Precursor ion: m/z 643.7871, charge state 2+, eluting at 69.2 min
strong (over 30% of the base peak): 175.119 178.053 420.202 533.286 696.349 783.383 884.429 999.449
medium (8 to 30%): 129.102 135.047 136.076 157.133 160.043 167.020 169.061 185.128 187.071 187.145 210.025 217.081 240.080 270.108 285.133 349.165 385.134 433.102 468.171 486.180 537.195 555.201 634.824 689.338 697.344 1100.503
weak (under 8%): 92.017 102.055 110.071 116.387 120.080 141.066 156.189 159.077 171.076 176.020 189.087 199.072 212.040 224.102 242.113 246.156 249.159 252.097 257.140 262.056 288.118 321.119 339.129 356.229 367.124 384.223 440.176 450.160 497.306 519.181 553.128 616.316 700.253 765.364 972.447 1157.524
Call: EGTDTSYLACAR (0.99)
Calculated monoisotopic mass: 1285.5609 Da
Explained intensity: 62%
Cleavages seen: 11 of 11
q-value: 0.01
Protein: Bifunctional protein PutA (putA, Q9I5F6)
Neutral mass: 1285.560 Da
Order not shown by the fragments: none
Peak annotations: a1+ at 102.055, imm Y at 136.076, int(LA-CO) at 157.133, a2+ at 159.077, b2-H2O+ at 169.061, int(TS-H2O) at 171.076, y1+ at 175.119, int(LA) at 185.128, b2+ at 187.071, int(TS) at 189.087, int(TD-H2O) at 199.072, int(TD) at 217.081, y2+ at 246.156, b3-H2O+ at 270.108, b3+ at 288.118, y3+ at 349.165, b4-H2O+ at 385.134, y4+ at 420.202, b5-H2O+ at 486.180, y5+ at 533.286, y6+ at 696.349, y7-H2O+ at 765.364, y7+ at 783.383, y8+ at 884.429, y9+ at 999.449, y10+ at 1100.503, y11+ at 1157.524

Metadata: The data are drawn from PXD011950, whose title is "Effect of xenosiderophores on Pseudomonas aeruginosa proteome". Organism of origin: Pseudomonas aeruginosa PAO1. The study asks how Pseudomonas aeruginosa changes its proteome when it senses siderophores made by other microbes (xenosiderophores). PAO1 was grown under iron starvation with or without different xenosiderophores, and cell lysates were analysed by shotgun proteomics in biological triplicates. The sample: strain: PAO1; material: cell lysate; medium: iron-starvation medium. Peptides were produced with trypsin as the protease. Mass spectrometer used: Q Exactive.